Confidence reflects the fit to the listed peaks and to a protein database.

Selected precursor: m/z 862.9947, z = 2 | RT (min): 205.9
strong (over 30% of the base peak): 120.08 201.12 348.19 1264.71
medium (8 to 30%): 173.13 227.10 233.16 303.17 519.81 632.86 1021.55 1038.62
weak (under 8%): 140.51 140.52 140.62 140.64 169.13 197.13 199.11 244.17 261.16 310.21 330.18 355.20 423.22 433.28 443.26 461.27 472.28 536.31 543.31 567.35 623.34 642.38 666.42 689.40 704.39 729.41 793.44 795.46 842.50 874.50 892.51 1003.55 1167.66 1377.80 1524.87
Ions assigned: 244.17 (y2) | 472.28 (y4) | 543.31 (y5) | 642.38 (y6) | 729.41 (y7) | 842.50 (y8) | 1038.62 (y10) | 519.81 (y10(2+)) | 1167.66 (y11) | 1264.71 (y12) | 632.86 (y12(2+)) | 1377.80 (y13) | 689.40 (y13(2+)) | 1524.87 (y14) | 201.12 (b2) | 348.19 (b3) | 461.27 (b4) | 355.20 (y3-18) | 330.18 (b3-18) | 443.26 (b4-18) | 173.13 (a2) | 433.28 (a4) | 169.13 (internal PV-28) | 197.13 (internal PV) | 199.11 (internal PE-28) | 227.10 (internal PE) | 233.16 (internal LF-28) | 261.16 (internal LF) | 310.21 (internal PVI) | 423.22 (internal PEPV) | 536.31 (internal PEPVI) | 567.35 (internal PVISVA) | 623.34 (internal PEPVIS) | 120.08 (immonium F)
Putative peptide: SLFIPEPVISVAVEPK
Probability correct: 99%
PTMs: none; Molecular formula: C82H133N17O23; Theoretical neutral mass: 1723.9760 Da; Cleavages seen: 11 of 15; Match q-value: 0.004; Termini: one end was not made by the enzyme

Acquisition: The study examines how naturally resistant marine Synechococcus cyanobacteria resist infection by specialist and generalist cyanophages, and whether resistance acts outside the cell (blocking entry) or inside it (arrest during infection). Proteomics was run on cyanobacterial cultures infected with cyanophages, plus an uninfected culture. Sample conditions: organism: Synechococcus; treatment: cyanophage infection. Proteolysis: trypsin. Which instrument and fragmentation? Q Exactive and HCD.